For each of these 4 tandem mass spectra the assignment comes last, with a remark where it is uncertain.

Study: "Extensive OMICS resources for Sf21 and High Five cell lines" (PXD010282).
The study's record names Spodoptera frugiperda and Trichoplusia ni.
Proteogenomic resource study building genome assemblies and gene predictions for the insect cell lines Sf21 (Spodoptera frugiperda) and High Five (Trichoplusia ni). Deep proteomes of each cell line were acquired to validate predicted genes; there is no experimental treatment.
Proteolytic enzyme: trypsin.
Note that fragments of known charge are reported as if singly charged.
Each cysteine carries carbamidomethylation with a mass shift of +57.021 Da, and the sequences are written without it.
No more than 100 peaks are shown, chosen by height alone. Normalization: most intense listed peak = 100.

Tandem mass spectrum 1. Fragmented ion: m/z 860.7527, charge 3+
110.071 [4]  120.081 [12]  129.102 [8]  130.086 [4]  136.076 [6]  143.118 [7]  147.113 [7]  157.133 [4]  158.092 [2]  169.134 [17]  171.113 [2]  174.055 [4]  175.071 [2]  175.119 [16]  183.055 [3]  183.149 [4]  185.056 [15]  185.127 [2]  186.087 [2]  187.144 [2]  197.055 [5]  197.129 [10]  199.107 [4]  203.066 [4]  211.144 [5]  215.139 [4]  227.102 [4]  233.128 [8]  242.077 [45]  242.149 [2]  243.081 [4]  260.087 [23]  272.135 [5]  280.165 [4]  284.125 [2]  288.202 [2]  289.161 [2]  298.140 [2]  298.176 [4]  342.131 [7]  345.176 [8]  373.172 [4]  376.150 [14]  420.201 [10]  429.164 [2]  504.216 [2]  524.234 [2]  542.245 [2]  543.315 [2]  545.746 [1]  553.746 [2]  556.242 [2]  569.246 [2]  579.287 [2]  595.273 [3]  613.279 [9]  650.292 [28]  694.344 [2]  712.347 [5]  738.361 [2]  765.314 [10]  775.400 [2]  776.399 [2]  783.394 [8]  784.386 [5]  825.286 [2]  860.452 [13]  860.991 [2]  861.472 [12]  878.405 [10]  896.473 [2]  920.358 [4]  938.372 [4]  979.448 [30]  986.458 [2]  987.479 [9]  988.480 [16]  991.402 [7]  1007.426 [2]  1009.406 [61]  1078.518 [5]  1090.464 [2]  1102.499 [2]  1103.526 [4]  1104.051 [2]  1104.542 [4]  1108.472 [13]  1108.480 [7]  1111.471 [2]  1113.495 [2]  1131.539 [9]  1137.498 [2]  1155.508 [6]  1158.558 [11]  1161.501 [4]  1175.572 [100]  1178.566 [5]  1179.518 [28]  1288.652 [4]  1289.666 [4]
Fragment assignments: y1 +R 175.119 | y2 +N 289.161 | y3 +M 420.201 | y5 +TE 650.292 | y6 +D 765.314 | y7 +L 878.405 | y8 +T 979.448 | y9 +V 1078.518 | y10 +P 1175.572 | y11 +L 1288.652 | b2 +DS 203.066 | b3 +G 260.087 | b4 +L 373.172 | b8 825.286 | b9 +L 938.372 | b10 +A 1009.406 | b11 +V 1108.472 | b12 +A 1179.518 | y1-NH3 158.092 | y2-NH3 272.135 | y10-NH3 1158.558 | y10-H2O++ 579.287 | b2-H2O 185.056 | b3-H2O 242.077 | b9-H2O 920.358 | b10-H2O 991.402 | b11-H2O 1090.464 | b12-H2O 1161.501 | a2 175.071 | a4 345.176 | int(GL-CO) 143.118 | int(LA-CO) 157.133 | int(PV-CO) 169.134 | int(GL) 171.113 | int(LP-CO) 183.149 | int(LA) 185.127 | int(TL-CO) 187.144 | int(PV) 197.129 | int(LP) 211.144 | int(TL) 215.139 | int(AVA) 242.149 | int(PVT-H2O) 280.165 | int(PVT) 298.176 | b3-H2O 13C 243.081 | y11 13C 1289.666
Candidate: DSGLPEDSLAVAILPVTLDTEMNR with an aluminium ion in place of three protons (+23.958 Da); the site is not settled, fairly high, 90%

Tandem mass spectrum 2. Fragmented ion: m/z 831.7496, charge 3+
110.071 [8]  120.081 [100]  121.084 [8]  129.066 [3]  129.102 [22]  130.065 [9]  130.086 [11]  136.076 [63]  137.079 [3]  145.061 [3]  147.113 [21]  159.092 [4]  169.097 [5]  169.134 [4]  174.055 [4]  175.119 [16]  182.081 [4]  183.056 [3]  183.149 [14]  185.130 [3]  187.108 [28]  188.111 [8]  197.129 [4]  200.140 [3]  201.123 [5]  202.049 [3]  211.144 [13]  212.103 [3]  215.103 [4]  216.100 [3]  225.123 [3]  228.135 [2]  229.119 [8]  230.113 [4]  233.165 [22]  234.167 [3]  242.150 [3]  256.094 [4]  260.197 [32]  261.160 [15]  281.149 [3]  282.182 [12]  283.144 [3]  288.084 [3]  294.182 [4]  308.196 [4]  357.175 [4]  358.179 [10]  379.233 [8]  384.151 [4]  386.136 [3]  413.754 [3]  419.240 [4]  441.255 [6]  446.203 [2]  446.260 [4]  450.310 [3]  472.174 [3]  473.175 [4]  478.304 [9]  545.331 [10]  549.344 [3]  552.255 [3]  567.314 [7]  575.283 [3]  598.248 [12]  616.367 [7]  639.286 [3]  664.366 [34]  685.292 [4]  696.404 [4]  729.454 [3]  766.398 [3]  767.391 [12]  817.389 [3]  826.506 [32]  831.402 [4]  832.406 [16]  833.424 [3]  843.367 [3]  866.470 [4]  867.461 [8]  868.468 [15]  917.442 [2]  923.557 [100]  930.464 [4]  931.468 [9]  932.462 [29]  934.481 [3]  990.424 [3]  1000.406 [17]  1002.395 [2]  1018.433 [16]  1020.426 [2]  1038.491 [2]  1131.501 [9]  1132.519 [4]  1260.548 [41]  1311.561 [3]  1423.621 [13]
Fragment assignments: y1 +K 147.113 | y2 +L 260.197 | y4 +AD 446.260 | y5 +V 545.331 | y6 +A 616.367 | y7 +L 729.454 | y8 +P 826.506 | y8++ 413.754 | y9 +P 923.557 | b2 +LF 261.160 | b8 1018.433 | b9 +L 1131.501 | b10 +E 1260.548 | b11 +Y 1423.621 | y1-H2O 129.102 | y1-NH3 130.086 | b8-H2O 1000.406 | a2 233.165 | int(PL-CO) 183.149 | int(LA) 185.130 | int(DL-CO) 201.123 | int(PL) 211.144 | int(DL) 229.119 | int(AVA) 242.150 | int(PLA) 282.182 | int(PPL) 308.196 | int(AVAD) 357.175 | int(PPLA) 379.233 | int(PPLAV) 478.304 | int(PPLAVA) 549.344 | int(PLAVAD) 567.314 | imm. H 110.071 | imm. F 120.081 | imm. Y 136.076 | imm. W 159.092 | imm. F 13C 121.084 | imm. Y 13C 137.079 | a2 13C 234.167
Candidate: LFADESHW[Dioxidation]LEYFPPLAVADLK, fairly high, 85%

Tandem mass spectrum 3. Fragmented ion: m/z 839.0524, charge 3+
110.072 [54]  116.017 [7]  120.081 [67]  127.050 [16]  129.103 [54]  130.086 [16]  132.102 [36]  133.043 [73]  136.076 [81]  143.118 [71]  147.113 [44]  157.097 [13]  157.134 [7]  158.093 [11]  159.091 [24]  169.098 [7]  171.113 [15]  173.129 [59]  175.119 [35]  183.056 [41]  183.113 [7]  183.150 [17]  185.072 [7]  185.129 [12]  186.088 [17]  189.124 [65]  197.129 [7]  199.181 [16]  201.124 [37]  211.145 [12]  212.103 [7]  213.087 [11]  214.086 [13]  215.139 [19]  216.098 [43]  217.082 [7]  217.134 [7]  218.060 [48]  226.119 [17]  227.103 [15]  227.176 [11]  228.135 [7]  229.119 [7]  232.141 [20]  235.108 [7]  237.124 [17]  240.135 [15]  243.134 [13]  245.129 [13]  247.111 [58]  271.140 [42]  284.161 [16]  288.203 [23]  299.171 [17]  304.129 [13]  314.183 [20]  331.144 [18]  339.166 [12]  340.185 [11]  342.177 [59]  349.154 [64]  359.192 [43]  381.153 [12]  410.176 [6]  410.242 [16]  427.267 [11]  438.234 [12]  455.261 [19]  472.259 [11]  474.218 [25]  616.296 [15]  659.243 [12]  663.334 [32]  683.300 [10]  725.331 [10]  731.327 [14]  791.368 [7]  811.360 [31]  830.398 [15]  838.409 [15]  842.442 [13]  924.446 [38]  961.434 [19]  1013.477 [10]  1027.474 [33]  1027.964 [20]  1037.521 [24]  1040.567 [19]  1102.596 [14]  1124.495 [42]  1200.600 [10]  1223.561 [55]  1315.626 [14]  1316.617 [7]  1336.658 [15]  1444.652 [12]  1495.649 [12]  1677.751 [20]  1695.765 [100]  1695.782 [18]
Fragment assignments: y1 +I 132.102 | y2 +G 189.124 | y3 +C 349.154 | b2 +SL 201.124 | b6 683.300 | b7 +Q 811.360 | b8 +L 924.446 | b9 +L 1037.521 | b10 +Y 1200.600 | b11 +D 1315.626 | b12 +E 1444.652 | b13++ +H 791.368 | b14 +N 1695.765 | b17++ +PFN 1027.474 | y2-H2O 171.113 | y3-H2O 331.144 | b2-H2O 183.113 | b3-H2O 284.161 | b14-H2O 1677.751 | b16-H2O++ 961.434 | a2 173.129 | int(EHN) 381.153 | int(PFNI) 472.259 | imm. H 110.072 | imm. F 120.081 | imm. C(cam) 133.043 | imm. Y 136.076
Candidate: SLTDEHQLLYDEHNPFNICGI, fairly high, 90%

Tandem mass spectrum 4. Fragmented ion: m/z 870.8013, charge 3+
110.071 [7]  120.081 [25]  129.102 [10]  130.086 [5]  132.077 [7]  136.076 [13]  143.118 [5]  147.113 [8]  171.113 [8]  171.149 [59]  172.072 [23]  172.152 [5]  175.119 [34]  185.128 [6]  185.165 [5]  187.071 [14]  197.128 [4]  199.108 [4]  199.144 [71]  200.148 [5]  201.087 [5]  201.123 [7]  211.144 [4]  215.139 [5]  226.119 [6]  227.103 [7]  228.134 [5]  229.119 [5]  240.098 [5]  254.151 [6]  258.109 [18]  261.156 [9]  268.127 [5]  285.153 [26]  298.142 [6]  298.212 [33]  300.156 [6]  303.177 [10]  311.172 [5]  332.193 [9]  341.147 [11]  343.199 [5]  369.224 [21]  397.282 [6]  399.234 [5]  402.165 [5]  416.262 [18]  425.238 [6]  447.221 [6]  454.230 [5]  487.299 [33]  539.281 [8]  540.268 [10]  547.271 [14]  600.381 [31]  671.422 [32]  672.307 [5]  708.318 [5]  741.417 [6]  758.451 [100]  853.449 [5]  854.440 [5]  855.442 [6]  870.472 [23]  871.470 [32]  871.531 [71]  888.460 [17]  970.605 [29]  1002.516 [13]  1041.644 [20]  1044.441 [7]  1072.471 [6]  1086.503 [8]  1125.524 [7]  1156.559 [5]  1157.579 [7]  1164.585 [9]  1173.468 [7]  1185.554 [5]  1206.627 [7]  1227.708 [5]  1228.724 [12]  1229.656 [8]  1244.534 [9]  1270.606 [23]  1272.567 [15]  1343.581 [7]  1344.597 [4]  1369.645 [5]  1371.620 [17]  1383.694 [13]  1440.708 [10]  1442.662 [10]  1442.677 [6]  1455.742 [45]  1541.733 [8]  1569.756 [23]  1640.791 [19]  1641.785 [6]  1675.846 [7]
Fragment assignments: y1 +R 175.119 | y2 +Q 303.177 | y3 +L 416.262 | y4 +A 487.299 | y5 +L 600.381 | y6 +A 671.422 | y7 +S 758.451 | y9 +VL 970.605 | y10 +A 1041.644 | y12 +GE 1227.708 | y23++ 1206.627 | b2 +VV 199.144 | b3 +V 298.212 | b4 +V 397.282 | b10 1156.559 | b12 +GG 1270.606 | b13 +L 1383.694 | b14 +G 1440.708 | b15 +E 1569.756 | b16 +A 1640.791 | y3-NH3 399.234 | y7-NH3 741.417 | a2 171.149 | int(GL-CO) 143.118 | int(GL) 171.113 | int(AL) 185.128 | int(GE) 187.071 | int(EA) 201.087 | int(LS) 201.123 | int(GGL) 228.134 | int(VE) 229.119 | int(GEA-H2O) 240.098 | int(GEA) 258.109 | int(GGLG) 285.153 | int(LGE) 300.156 | int(SALA) 343.199 | imm. H 110.071 | imm. Y 136.076 | a2 13C 172.152 | b2 13C 200.148 | b16 13C 1641.785
Candidate: VVVVEDH[Oxidation]YQAGGLGEAVLSALALQR, medium, 70%